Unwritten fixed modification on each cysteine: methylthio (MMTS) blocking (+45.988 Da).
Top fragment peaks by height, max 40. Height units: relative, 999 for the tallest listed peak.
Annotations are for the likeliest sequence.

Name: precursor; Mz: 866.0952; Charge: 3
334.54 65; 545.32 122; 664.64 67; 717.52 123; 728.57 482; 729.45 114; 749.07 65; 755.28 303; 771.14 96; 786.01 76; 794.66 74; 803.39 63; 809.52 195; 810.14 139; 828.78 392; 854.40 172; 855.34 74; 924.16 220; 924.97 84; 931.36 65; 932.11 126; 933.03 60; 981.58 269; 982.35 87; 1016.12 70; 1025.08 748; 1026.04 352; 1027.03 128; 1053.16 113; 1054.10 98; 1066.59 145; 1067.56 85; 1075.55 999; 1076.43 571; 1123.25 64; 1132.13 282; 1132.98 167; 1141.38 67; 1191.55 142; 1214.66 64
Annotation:
545.32	y(5)
664.64	y(11)^2
786.01	y(13)^2
924.16	y(15)^2
981.58	y(16)^2
1025.08	y(17)^2
1075.55	y(18)^2
717.52	y(18)^3
1132.13	y(19)^2
755.28	y(19)^3
809.52	y(20)^3
828.78	y(21)^3
1016.12	y(17)-H2O^2
1066.59	y(18)-H2O^2
728.57	y(12)^2 or b(12)^2
ID: LGYLTSDEFDKWVRPEDMLGPK
How sure: 90%
Theoretical neutral mass: 2595.2679 Da
Explained intensity: 59%
Cleavages seen: 10 of 21
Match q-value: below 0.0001
Protein: fumarate hydratase (BEMITA_LOCUS5487, A0A7S5HFZ5)
Location: 481-502
Taxon: Bemisia tabaci
Neutral mass: 2595.264 Da
Order taken from the database: E8-F9, D10-K11, W12-D17, M18-K22

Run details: Sample origin: Bemisia tabaci. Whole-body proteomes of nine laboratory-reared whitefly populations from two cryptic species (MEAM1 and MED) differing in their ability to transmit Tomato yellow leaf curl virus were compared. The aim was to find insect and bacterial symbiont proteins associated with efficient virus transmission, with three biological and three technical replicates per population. Sample details: material: whole adult insects; medium: cotton seedlings. The protease used was trypsin. Analysis was carried out on LTQ Orbitrap Velos. Fragment masses are of low resolution, good to about 0.5 m/z.